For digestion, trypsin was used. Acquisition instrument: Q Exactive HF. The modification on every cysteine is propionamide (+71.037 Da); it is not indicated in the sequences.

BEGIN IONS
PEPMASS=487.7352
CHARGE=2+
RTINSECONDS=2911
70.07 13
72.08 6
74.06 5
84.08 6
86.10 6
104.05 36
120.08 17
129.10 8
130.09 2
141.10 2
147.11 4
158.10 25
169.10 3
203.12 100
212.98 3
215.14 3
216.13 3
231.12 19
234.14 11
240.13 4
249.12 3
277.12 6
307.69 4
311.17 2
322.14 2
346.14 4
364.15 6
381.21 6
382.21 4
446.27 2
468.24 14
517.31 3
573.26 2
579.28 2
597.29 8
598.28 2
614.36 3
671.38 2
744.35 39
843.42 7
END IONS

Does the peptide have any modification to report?
The answer is no.

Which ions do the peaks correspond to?
147.11: y1 | 234.14: y2 | 381.21: y3 | 468.24: y4 | 597.29: y5 | 744.35: y6 | 843.42: y7 | 231.12: b2 | 129.10: y1-H2O | 130.09: y1-NH3 | 216.13: y2-H2O | 579.28: y5-H2O | 203.12: a2 | 249.12: FE-CO internal | 277.12: FE internal | 322.14: SFS internal | 346.14: FES-H2O internal | 364.15: FES internal | 72.08: Imm-V | 84.08: Imm-K-NH3 | 104.05: Imm-M | 120.08: Imm-F

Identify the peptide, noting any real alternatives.
MVFESFSK, probability 99%
Probable co-eluting peptide: ELPAAAAPAGPASLAR/3 at m/z 488.27, with 446.27: y4 | 517.31: y5 | 614.36: y6 | 671.38: y7